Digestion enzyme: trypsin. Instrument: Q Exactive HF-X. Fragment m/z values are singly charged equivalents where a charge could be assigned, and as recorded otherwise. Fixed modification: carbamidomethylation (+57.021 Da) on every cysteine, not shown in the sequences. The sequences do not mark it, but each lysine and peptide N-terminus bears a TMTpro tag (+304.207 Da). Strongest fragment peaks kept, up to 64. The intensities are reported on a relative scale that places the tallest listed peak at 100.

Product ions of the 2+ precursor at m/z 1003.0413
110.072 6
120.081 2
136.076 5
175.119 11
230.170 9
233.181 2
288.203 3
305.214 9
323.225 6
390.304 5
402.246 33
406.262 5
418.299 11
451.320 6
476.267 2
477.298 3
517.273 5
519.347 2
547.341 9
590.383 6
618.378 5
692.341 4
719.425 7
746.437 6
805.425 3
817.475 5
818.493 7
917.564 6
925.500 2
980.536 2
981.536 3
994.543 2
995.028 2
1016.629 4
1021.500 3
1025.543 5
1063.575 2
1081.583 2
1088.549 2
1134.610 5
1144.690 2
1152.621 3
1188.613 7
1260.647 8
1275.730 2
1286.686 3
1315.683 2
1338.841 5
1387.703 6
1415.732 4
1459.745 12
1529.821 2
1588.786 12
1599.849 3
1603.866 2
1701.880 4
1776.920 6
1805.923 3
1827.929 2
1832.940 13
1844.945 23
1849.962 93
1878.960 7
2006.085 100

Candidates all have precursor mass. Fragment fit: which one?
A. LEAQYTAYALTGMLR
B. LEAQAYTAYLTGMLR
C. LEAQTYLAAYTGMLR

It is B, LEAQAYTAYLTGMLR.

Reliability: very strong, 99%
Annotation: 136.08 -> immonium Y; 175.12 -> y1; 288.20 -> y2; 305.21 -> cleaved tag; 390.30 -> a1; 418.30 -> b1; 476.27 -> y4; 519.35 -> a2; 547.34 -> b2; 590.38 -> a3; 618.38 -> b3; 746.44 -> b4; 817.48 -> b5; 980.54 -> b6; 1025.54 -> y9; 1063.58 -> b7-18; 1081.58 -> b7; 1134.61 -> b8-18; 1152.62 -> b8; 1188.61 -> y10; 1315.68 -> b9; 1387.70 -> y12; 1529.82 -> b11